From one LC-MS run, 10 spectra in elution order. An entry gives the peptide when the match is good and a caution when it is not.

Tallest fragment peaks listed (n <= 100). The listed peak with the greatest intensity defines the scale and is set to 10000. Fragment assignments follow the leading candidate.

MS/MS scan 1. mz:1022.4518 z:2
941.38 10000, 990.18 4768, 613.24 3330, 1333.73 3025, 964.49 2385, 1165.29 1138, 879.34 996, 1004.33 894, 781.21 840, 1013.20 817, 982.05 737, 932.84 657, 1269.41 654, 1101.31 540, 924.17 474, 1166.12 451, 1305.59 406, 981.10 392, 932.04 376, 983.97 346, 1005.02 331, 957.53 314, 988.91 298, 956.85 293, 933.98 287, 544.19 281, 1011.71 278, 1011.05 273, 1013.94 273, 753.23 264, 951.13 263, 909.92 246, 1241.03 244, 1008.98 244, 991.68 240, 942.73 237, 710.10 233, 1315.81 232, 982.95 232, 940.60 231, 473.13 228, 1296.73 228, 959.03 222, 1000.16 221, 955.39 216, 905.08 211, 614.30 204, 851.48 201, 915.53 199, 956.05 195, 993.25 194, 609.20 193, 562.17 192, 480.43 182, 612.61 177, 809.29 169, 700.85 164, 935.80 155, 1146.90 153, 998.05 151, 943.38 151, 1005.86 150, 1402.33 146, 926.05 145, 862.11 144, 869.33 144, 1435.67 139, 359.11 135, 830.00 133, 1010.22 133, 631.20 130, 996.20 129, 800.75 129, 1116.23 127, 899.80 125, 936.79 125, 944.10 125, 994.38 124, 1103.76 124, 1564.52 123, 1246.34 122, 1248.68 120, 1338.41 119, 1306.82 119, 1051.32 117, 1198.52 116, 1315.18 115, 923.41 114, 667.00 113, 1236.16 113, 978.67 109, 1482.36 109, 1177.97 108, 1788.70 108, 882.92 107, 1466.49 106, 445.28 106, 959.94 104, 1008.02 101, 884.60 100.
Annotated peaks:
y11 1165.29
y13 1333.73
b2 473.13
b3 544.19
b6 879.34
b4-H3PO4 613.24
b5-H3PO4 710.10
b6-H3PO4 781.21
a6 851.48
precursor-H2O 2+ 1013.20
b4-H3PO4 isotope 614.30
y11 isotope 1166.12
ID: [TMT6plex]-ENAS[Phospho]PAPGTTAEEAM[Oxidation]SR
Match probability: 0.99
Bond coverage: 4 of 16 | Observed mass: 2042.889 Da

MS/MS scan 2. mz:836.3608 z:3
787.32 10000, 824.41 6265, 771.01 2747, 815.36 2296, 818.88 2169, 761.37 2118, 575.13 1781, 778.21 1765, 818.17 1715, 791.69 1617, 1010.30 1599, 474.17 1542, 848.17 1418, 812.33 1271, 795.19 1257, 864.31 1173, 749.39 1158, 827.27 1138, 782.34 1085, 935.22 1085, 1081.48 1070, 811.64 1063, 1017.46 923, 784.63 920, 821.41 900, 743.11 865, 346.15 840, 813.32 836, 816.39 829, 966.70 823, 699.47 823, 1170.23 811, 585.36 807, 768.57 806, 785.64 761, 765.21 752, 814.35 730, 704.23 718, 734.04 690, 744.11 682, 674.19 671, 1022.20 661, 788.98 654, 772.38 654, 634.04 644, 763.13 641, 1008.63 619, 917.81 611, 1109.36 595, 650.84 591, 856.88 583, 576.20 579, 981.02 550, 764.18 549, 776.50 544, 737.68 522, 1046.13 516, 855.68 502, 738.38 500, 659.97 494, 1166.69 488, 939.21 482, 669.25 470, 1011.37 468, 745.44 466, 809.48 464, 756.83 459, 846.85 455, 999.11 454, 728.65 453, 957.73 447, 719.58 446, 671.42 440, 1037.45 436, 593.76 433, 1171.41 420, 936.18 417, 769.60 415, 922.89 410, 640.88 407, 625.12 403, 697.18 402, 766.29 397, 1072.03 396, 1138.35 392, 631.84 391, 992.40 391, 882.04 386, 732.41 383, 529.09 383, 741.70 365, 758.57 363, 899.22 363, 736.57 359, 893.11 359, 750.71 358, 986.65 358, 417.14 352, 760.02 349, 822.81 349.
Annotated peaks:
y4 346.15
y5 417.14
y6 474.17
y7 575.13
y8 704.23
y10 848.17
y11 935.22
y13 1109.36
y18 2+ 749.39
y19 2+ 784.63
b3 625.12
b5 795.19
b7 939.21
b8 1010.30
b9 1170.23
b15 2+ 787.32
b19 2+ 966.70
b20 2+ 1017.46
b22 2+ 1081.48
b5-H3PO4 697.18
b6-H2O 864.31
b16-H2O 2+ 821.41
b17-H3PO4 2+ 824.41
b14 2+ or y9-H2O 743.11
y7 isotope 576.20
y11 isotope 936.18
b8 isotope 1011.37
b9 isotope 1171.41
ID: [TMT6plex]-S[Phospho]LDGLSGAC[Carbamidomethyl]GGGGSSSSGETGAGGGR
Match probability: 0.90
Other candidates: [TMT6plex]-SLDGLS[Phospho]GAC[Carbamidomethyl]GGGGSSSSGETGAGGGR (0.05)
These differ only in where the modification sits.
Bond coverage: 13 of 25 | Observed mass: 2506.061 Da

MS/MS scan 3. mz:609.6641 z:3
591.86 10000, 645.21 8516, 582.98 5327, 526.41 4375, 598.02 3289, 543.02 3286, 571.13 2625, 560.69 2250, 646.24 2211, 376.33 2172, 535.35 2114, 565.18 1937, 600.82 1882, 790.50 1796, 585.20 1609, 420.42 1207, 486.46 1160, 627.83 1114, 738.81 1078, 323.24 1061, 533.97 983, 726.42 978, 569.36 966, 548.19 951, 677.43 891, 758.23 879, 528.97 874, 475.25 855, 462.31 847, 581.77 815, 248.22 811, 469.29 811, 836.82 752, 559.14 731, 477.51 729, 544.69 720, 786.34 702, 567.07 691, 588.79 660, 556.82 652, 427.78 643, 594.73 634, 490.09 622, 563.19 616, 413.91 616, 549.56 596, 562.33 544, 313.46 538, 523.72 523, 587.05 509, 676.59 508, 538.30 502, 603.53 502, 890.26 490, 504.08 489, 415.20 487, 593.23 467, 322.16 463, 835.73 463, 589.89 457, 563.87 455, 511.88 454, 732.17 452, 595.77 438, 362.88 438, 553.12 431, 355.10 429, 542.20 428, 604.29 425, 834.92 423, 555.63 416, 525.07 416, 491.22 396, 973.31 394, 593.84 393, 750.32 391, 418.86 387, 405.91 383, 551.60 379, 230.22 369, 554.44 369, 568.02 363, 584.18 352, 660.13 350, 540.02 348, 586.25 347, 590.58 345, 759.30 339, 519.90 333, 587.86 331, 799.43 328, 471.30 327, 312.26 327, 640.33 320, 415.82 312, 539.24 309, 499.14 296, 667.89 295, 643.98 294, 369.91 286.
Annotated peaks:
y1 376.33
y3 548.19
y4 645.21
y4 2+ 323.24
y5 758.23
b2 553.12
b8 2+ 591.86
b11 2+ 726.42
b3-H3PO4 542.20
b6-H2O 2+ 462.31
b7-H3PO4 2+ 486.46
b7-H2O 2+ 526.41
b8-H3PO4 2+ 543.02
b8-H2O 2+ 582.98
b11-H3PO4 2+ 677.43
y4 isotope 646.24
y5 isotope 759.30
ID: [TMT6plex]-RS[Phospho]STLSQLPGDK[TMT6plex]
Match probability: 0.65
Other candidates: [TMT6plex]-RSST[Phospho]LSQLPGDK[TMT6plex] (0.20); [TMT6plex]-RSS[Phospho]TLSQLPGDK[TMT6plex] (0.10)
These differ only in where the modification sits.
Observed mass: 1825.970 Da

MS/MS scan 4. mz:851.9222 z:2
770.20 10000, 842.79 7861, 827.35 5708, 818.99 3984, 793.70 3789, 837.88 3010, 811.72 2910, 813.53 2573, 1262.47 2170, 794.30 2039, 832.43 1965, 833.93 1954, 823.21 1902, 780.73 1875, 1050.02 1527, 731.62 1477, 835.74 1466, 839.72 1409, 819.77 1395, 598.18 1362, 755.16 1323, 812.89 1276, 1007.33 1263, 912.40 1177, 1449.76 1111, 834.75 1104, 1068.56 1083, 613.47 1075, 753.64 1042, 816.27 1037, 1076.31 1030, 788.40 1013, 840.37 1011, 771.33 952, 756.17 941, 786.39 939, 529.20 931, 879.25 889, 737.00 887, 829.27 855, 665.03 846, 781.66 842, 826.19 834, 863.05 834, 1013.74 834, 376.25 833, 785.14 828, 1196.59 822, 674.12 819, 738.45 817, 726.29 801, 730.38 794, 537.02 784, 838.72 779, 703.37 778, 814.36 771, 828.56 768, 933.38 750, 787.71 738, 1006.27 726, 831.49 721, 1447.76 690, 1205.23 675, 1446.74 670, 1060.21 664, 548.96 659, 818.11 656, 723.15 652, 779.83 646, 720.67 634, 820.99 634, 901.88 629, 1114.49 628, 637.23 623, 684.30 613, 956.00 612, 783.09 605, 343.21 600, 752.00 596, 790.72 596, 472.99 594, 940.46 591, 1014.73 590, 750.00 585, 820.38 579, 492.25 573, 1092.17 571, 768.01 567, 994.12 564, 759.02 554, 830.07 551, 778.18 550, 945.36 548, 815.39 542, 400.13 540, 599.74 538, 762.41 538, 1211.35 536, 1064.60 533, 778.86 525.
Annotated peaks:
y7 879.25
y8 1007.33
b1 343.21
b2 400.13
b3 529.20
y11-H3PO4 1262.47
b4-H3PO4 598.18
b5-H3PO4 726.29
b6-H3PO4 827.35
b7-H3PO4 940.46
b8-H3PO4 1068.56
b9-H3PO4 1196.59
precursor-H2O 2+ 842.79
ID: [TMT6plex]-LGES[Phospho]QTLQQFSR
Match probability: 0.90
Other candidates: [TMT6plex]-LGESQT[Phospho]LQQFSR (0.10)
These differ only in where the modification sits.
Bond coverage: 5 of 11 | Observed mass: 1701.830 Da

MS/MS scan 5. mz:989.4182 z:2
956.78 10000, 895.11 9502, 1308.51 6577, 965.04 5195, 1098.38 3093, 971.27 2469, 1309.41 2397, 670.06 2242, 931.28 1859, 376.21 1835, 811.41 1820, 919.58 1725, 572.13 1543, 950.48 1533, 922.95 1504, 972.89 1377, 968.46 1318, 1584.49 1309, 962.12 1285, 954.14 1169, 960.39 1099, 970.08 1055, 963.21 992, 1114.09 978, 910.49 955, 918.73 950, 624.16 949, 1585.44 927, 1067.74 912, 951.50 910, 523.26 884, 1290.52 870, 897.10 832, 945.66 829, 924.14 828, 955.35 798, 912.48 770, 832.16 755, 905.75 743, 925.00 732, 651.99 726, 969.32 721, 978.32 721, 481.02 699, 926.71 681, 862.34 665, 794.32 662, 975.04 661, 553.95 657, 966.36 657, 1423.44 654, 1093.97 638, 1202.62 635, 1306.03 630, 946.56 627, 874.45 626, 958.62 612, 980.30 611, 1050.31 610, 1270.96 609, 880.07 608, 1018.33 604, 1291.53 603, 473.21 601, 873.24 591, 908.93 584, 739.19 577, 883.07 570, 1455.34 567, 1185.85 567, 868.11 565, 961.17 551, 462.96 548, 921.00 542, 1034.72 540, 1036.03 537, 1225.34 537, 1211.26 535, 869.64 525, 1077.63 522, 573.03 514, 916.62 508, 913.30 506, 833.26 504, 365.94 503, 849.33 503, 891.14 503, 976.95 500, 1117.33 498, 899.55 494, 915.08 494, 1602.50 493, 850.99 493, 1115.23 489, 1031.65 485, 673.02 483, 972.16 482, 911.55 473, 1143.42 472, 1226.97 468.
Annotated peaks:
y1 376.21
y2 523.26
y3 624.16
y7 1098.38
y9 1308.51
y10 1423.44
y12 2+ 811.41
y13 2+ 895.11
b5 670.06
b7 880.07
b12 1455.34
b13 1602.50
y6-NH3 966.36
y9-H2O 1290.52
b5-H3PO4 572.13
b5-H2O 651.99
b7-H2O 862.34
b8-H3PO4 897.10
b13-H2O 1584.49
b5-H3PO4 isotope 573.03
y9 isotope 1309.41
b13-H2O isotope 1585.44
ID: [Acetyl]-M[Oxidation]S[Phospho]PTDPLDDEDTFK[TMT6plex]
Match probability: 0.98
Bond coverage: 8 of 13 | Observed mass: 1976.822 Da

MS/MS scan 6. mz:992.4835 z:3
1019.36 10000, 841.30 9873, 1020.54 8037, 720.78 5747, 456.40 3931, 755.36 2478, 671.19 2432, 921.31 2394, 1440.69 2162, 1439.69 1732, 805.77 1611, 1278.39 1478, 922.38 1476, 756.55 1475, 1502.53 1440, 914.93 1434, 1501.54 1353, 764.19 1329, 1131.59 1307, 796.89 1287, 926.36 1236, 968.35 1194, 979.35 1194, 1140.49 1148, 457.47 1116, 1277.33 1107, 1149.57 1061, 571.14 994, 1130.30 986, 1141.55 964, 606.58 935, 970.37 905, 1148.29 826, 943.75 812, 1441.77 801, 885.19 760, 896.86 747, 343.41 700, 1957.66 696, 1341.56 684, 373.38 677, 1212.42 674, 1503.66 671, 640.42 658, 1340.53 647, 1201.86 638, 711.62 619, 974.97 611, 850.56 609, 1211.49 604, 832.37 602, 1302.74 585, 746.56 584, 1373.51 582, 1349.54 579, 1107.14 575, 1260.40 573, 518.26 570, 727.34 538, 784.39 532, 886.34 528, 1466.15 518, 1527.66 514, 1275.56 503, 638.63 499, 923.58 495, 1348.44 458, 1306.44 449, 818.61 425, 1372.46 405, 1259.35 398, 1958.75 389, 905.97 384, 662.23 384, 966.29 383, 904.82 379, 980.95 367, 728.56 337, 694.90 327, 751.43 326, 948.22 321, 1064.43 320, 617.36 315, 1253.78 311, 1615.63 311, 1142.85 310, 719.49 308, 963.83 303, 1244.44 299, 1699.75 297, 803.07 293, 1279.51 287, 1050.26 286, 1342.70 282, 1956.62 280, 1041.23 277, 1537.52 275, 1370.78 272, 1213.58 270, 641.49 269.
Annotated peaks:
y7 755.36
y8 922.38
y9 1019.36
y12 1348.44
y18 2+ 968.35
b2 456.40
b4 640.42
b5 727.34
b6 784.39
b9 1140.49
b11 1340.53
b12 1439.69
b12 2+ 720.78
b13 2+ 764.19
b16 2+ 914.93
b17 2+ 979.35
y9-H3PO4 921.31
b15-H2O 2+ 841.30
b24-H2O 2+ 1341.56
b2 isotope 457.47
b4 isotope 641.49
y7 isotope 756.55
y8 isotope 923.58
y9 isotope 1020.54
b9 isotope 1141.55
ID: [TMT6plex]-LLPSSGPC[Carbamidomethyl]VAEVSTAEEPS[Phospho]PPSTPTR
Match probability: 0.98
Bond coverage: 14 of 25 | Observed mass: 2974.429 Da

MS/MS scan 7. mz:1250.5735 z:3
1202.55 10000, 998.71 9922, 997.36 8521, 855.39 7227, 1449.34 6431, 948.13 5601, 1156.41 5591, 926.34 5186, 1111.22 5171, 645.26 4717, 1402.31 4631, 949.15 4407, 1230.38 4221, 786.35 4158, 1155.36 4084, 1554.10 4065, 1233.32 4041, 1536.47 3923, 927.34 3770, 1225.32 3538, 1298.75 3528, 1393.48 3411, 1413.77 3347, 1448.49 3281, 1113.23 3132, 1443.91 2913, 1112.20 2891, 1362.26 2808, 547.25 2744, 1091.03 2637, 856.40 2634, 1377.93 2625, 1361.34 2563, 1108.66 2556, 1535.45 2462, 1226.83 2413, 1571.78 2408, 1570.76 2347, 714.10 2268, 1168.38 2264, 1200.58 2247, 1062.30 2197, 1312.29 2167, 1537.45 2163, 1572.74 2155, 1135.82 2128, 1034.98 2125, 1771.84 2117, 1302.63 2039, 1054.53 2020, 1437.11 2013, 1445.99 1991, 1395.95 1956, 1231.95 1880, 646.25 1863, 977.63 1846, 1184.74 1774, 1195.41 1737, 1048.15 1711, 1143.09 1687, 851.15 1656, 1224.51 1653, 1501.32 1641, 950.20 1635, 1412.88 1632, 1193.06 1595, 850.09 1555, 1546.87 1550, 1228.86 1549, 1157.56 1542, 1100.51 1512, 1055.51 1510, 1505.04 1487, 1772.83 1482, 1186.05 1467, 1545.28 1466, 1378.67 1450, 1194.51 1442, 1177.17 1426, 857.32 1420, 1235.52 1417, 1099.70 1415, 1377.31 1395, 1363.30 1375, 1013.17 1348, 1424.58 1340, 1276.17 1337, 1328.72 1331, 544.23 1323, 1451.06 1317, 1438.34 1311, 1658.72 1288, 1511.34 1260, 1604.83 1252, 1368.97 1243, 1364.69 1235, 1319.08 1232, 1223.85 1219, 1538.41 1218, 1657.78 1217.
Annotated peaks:
y6 714.10
y8 948.13
y9 1111.22
y11 1361.34
y13 1535.45
y26 2+ 1412.88
b3 544.23
b4 645.26
b6 855.39
b7 926.34
b8 997.36
b9 1054.53
b14 1570.76
b15 1657.78
y8-H3PO4 850.09
y9-H3PO4 1013.17
b11-H2O 1194.51
b22-H2O 2+ 1186.05
b22 2+ or b11-NH3 1195.41
y12 or y27 2+ 1448.49
b4 isotope 646.25
b6 isotope 856.40
b7 isotope 927.34
b9 isotope 1055.51
y9 isotope 1112.20
b14 isotope 1571.78
b15 isotope 1658.72
ID: [TMT6plex]-VSQTPIAAGTGPNFSLSDLESSSYYSM[Oxidation]S[Phospho]PGAM[Oxidation]R
Match probability: 0.85
Bond coverage: 13 of 32 | Observed mass: 3748.699 Da

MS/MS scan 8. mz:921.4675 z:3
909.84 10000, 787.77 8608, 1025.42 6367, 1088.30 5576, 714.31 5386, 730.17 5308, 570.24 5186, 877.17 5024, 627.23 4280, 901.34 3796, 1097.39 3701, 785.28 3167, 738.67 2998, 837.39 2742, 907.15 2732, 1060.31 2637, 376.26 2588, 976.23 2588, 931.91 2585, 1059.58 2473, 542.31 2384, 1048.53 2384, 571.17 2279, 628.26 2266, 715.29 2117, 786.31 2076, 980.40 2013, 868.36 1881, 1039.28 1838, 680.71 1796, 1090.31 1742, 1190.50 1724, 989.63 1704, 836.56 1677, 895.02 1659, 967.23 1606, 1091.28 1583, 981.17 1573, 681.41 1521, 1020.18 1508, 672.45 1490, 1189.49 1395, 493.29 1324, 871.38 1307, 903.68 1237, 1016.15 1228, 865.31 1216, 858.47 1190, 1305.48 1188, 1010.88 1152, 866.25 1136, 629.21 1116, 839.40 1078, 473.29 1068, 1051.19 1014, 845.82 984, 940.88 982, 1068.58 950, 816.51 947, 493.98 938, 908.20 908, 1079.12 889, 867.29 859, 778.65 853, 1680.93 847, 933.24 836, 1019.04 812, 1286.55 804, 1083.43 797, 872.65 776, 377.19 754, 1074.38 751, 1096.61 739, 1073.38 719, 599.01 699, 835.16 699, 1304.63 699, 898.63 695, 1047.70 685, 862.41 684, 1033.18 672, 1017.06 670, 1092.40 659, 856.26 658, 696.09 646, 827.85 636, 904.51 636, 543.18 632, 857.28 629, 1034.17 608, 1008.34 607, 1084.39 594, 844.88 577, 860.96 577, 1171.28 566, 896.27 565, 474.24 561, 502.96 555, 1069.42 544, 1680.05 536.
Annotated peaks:
y1 376.26
y2 473.29
y3 570.24
y4 627.23
y5 714.31
y6 785.28
y9 1090.31
y10 1189.49
y11 1304.63
b7 1083.43
b9 2+ 672.45
b10 2+ 730.17
b13 2+ 865.31
b15 2+ 989.63
b16 2+ 1025.42
b17 2+ 1068.58
b18 2+ 1097.39
y9-NH3 1073.38
b7-H3PO4 2+ 493.29
b10-H3PO4 2+ 680.71
b12-H2O 2+ 827.85
b13-H3PO4 2+ 816.51
b13-H2O 2+ 856.26
b15-H2O 2+ 980.40
b17-H2O 2+ 1059.58
b18-H3PO4 2+ 1047.70
b19-H3PO4 2+ 1096.61
b7 2+ or b3-H3PO4 542.31
b12-H3PO4 2+ or b11 2+ 787.77
y1 isotope 377.19
y3 isotope 571.17
y4 isotope 628.26
y5 isotope 715.29
y6 isotope 786.31
b7 isotope 1084.39
ID: [TMT6plex]-SS[Phospho]RSQLDLFDDVGTFASGPPK[TMT6plex]
Match probability: 0.40
Other candidates: [TMT6plex]-SSRS[Phospho]QLDLFDDVGTFASGPPK[TMT6plex] (0.35); [TMT6plex]-S[Phospho]SRSQLDLFDDVGTFASGPPK[TMT6plex] (0.20)
These differ only in where the modification sits.
Observed mass: 2761.381 Da

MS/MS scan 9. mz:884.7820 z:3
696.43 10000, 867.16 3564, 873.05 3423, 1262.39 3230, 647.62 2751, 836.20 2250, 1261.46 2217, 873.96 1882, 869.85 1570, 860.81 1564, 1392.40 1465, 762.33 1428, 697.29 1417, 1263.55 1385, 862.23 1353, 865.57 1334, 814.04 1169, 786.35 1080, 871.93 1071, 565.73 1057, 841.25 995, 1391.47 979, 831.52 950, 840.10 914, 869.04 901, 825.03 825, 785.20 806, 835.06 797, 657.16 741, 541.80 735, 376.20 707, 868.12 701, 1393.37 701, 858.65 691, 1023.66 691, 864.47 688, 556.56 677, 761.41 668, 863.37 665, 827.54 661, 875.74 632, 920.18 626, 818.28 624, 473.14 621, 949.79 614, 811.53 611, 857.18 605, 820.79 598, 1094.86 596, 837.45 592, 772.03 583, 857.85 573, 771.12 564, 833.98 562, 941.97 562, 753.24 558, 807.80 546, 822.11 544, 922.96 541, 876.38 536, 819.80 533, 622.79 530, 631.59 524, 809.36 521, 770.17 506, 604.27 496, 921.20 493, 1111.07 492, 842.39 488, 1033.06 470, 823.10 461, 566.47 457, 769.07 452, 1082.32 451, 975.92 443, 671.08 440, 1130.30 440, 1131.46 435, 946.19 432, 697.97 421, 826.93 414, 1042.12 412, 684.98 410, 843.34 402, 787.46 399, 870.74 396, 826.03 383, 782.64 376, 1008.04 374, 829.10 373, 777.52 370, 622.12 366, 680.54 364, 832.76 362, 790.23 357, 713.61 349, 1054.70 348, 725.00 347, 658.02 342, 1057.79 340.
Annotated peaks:
y1 376.20
y3 604.27
y10 1391.47
y10 2+ 696.43
y11 2+ 762.33
b10 1261.46
y10-H3PO4 2+ or y9 2+ 647.62
y12-H3PO4 2+ or b13 2+ 786.35
ID: [TMT6plex]-AVASLNTPFMPPDPDVS[Phospho]PMK[TMT6plex]
Match probability: 0.99
Bond coverage: 4 of 19 | Observed mass: 2651.324 Da

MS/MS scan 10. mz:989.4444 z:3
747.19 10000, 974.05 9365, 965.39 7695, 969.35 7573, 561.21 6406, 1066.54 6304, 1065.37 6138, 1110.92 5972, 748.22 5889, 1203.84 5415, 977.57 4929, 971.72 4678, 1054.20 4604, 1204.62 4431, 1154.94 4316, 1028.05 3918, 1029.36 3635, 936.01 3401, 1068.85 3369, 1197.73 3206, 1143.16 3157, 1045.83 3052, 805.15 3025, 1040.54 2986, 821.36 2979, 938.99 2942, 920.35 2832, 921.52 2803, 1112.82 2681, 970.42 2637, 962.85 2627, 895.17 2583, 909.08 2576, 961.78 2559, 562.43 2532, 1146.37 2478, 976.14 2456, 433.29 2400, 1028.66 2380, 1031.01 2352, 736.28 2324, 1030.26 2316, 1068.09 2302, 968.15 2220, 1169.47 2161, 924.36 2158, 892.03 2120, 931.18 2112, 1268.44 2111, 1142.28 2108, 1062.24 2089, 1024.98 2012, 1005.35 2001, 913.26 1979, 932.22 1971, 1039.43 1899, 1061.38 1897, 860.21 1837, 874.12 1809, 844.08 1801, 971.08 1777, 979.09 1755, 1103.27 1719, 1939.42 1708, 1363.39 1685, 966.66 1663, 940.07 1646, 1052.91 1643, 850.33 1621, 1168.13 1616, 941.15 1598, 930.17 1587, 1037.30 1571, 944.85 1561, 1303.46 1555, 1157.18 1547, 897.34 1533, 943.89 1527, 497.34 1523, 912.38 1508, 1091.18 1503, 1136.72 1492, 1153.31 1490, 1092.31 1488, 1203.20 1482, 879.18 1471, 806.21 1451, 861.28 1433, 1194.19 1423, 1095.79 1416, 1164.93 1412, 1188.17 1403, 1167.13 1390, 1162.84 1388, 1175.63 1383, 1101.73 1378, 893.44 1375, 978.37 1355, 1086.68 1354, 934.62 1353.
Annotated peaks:
y4 561.21
y5 747.19
y6 860.21
y7 931.18
y9 1142.28
y13 2+ 850.33
b5 805.15
b7 1065.37
b16 2+ 1054.20
b17 2+ 1110.92
b18 2+ 1203.84
b15-H3PO4 2+ 969.35
b17-H3PO4 2+ 1061.38
b18-H3PO4 2+ 1154.94
a6 924.36
y7-H2O or b13 2+ 913.26
y5 isotope 748.22
b5 isotope 806.21
ID: [TMT6plex]-TEDVMFISDNES[Phospho]FNPALWEEQR
Match probability: 0.75
Other candidates: [TMT6plex]-TEDVMFIS[Phospho]DNESFNPALWEEQR (0.15)
These differ only in where the modification sits.
Observed mass: 2965.311 Da

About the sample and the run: The sample was obtained from Mus musculus. The study asks which genetic factors drive protein phosphorylation across genetically diverse mice. Heart, kidney and liver from one male and one female mouse of each of 58 Collaborative Cross strains were profiled for proteins, phosphopeptides and transcripts. Phosphorylation QTL were mapped and mediation analysis identified kinases and other regulators. Each run is a TMT multiplex of many mice. Sample conditions: strain: Collaborative Cross strains (mixed in multiplex); material: liver; treatment: fasted 6 hours; extract: Fe-NTA phosphopeptide enrichment; multiplexed samples: male and female mice of 58 Collaborative Cross strains plus pooled reference. Digestion of the proteins employed trypsin. Fragmentation was carried out by CID. MS2 resolution: low (0.5 m/z tolerance).